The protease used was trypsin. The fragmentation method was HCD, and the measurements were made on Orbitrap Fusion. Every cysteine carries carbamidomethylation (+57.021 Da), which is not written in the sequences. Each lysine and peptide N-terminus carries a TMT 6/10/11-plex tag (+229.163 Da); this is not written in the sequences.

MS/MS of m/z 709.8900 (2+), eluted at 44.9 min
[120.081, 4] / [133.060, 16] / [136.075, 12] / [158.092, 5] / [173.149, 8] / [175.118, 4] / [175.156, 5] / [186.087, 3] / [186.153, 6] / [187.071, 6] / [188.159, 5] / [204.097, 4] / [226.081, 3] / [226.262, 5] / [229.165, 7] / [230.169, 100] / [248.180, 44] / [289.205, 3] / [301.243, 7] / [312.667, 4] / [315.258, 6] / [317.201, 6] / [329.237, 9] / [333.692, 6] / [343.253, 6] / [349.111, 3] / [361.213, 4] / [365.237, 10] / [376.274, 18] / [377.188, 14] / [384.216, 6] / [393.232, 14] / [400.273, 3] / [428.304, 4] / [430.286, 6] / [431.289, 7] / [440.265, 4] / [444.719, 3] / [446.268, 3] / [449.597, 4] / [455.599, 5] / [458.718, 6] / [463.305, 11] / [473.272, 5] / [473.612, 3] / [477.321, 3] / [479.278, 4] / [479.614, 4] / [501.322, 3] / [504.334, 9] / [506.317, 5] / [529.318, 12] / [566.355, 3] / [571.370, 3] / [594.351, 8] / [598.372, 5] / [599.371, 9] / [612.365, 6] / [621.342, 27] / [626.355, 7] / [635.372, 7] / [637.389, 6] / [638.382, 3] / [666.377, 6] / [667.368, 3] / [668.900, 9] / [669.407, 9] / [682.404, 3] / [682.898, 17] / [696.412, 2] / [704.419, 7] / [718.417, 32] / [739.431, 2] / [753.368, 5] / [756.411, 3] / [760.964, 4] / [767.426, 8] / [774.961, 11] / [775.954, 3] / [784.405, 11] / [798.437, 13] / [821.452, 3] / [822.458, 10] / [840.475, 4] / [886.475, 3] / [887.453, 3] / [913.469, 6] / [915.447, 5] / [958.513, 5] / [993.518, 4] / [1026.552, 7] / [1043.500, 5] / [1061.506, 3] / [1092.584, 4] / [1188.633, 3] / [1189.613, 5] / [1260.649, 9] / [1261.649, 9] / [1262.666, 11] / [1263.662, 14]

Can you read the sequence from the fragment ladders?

The precursor at m/z 709.8900 with charge 2+ has a neutral mass of 1417.765 Da.

The y series is read from the C-terminus and starts from water plus a proton (19.018):
y1 376.274: +357.256 = K(+229.16)
y2 504.334: +128.060 = Q
y3 635.372: +131.038 = M
y4 798.437: +163.065 = Y
y5 913.469: +115.032 = D
y6 1026.552: +113.083 = L/I
Going from the last y ion to the whole peptide (MH+): 392.22 = Y with the terminal +229.16

From the N-terminus, the b series, with one proton (1.007) as its origin:
b1 393.232: +392.225 = Y with the terminal +229.16
b2 506.317: +113.085 = L/I
b3 621.342: +115.025 = D
b4 784.405: +163.063 = Y
b5 915.447: +131.042 = M
b6 1043.500: +128.053 = Q
Gap between the last b ion and the whole peptide (MH+, less water): 357.26 = K(+229.16)

Peptide matched to the spectrum: YLDYMQK, computed mass 1417.768 Da. The steps do not tell L from I, so the letters chosen there are not shown by the ladders.

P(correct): 0.99
Peak identities: 136.075 Imm-Y, 230.169 cleaved tag, 365.237 a1, 376.274 y1, 393.232 b1, 504.334 y2, 506.317 b2, 621.342 b3, 635.372 y3, 756.411 a4, 784.405 b4, 798.437 y4, 887.453 a5, 913.469 y5, 915.447 b5, 1026.552 y6, 1043.500 b6